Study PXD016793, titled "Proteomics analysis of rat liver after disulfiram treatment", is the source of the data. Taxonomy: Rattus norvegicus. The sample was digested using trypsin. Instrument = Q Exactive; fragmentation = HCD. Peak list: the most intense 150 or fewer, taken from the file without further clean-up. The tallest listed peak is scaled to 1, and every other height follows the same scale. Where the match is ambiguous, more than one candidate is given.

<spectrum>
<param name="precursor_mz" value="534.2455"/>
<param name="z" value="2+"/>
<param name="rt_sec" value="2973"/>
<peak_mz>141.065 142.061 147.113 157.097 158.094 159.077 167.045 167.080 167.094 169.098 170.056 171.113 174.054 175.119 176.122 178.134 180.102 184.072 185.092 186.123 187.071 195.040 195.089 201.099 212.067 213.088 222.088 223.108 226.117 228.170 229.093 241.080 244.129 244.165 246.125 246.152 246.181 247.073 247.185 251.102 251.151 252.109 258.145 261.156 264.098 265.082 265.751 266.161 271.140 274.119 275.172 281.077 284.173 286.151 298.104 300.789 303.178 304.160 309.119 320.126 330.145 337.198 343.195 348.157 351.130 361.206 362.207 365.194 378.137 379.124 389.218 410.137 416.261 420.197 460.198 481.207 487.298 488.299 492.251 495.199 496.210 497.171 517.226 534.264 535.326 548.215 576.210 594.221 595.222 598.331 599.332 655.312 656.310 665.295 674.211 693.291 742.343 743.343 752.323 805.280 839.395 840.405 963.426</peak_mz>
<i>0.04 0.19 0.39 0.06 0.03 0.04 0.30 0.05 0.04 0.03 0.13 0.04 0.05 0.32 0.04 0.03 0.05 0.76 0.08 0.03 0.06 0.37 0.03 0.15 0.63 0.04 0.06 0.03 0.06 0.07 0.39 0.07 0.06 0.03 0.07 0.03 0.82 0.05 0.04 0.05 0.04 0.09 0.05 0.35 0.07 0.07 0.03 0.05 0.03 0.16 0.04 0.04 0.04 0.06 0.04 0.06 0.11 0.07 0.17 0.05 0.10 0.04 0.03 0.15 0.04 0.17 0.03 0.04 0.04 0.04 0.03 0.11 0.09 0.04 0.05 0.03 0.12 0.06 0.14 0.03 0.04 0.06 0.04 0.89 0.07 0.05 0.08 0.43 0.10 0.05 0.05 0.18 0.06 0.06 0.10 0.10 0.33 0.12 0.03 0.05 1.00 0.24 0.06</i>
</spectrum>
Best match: NNPSYMDVK - 0.99
Modifications: none; Calculated mass: 1066.4753 Da; Precursor mass error: +1.0 ppm; Protein: Microsomal triglyceride transfer protein large subunit (Mttp, D4A1W8); Protein positions: 550-558; Observed mass: 1066.476 Da
Fragment assignments:
147.113 y1
201.099 a2
212.067 b2-17
228.170 y2-18
229.093 b2
246.181 y2
247.185 y2 13C
309.119 b3-17
330.145 int(PSY-18)
343.195 y3-18
348.157 int(PSY)
361.206 y3
362.207 y3 13C
410.137 int(YMD)
420.197 y7(2+)
492.251 y4
497.171 int(SYMD)
594.221 int(PSYMD)
595.222 int(PSYMD) 13C
655.312 y5
656.310 y5 13C
693.291 int(PSYMDV)
742.343 y6
743.343 y6 13C
805.280 b7-17
839.395 y7
840.405 y7 13C